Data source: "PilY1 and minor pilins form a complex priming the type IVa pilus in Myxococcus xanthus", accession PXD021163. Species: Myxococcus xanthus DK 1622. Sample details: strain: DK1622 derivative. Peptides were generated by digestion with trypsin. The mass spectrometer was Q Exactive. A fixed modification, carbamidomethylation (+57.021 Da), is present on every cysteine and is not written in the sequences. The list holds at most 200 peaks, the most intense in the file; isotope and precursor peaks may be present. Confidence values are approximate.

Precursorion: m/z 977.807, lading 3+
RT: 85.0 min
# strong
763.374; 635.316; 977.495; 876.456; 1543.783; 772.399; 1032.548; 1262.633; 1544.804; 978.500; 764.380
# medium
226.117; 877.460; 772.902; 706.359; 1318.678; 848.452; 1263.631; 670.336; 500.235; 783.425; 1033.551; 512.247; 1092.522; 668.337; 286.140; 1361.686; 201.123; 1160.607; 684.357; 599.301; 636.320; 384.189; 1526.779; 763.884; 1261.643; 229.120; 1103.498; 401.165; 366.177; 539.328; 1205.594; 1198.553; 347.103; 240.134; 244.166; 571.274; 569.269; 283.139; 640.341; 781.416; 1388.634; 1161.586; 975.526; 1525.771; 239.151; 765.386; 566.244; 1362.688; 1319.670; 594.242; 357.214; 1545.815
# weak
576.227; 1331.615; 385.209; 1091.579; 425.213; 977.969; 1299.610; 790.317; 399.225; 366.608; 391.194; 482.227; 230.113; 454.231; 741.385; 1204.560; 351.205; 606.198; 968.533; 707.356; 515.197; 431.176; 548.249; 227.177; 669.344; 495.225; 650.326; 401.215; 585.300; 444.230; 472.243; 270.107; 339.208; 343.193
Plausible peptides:
1) VEGVDVAICDACVPQGTQGVLGAPFSER | 99%
PTMs: only the fixed ones
Monoisotopic mass: 2930.3902 Da
Backbone bonds with an ion: 18 of 27
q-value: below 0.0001
Source protein: WD domain G-beta repeat protein (MXAN_0752, Q1DEA5)
Protein positions: 313-340
Protein's organism: Myxococcus xanthus
Fragment annotation: 201.12 (a2); 226.12 (int(PQ)); 229.12 (b2); 230.11 (int(TQ)); 283.14 (int(PQG)); 286.14 (b3); 347.10 (int(CDA)); 357.21 (a4); 384.19 (int(PQGT)); 385.21 (b4); 391.19 (y3); 399.23 (int(DVAI)); 401.17 (int(EGVD)); 444.23 (int(VAIC)); 472.24 (a5); 482.23 (b5-H2O); 500.24 (b5); 512.25 (int(PQGTQ)); 569.27 (int(PQGTQG)); 599.30 (b6); 635.32 (y5); 636.32 (y5 iso1); 670.34 (b7); 706.36 (y6); 707.36 (y6 iso1); 763.37 (y7); 764.38 (y7 iso1); 765.39 (y7 iso2); 772.40 (y15^2); 772.90 (y15^2 iso1); 783.43 (b8); 876.46 (y8); 877.46 (y8 iso1); 975.53 (y9); 1032.55 (y10); 1033.55 (y10 iso1); 1160.61 (y11); 1261.64 (y12); 1318.68 (y13); 1319.67 (y13 iso1); 1525.77 (y15-H2O); 1543.78 (y15)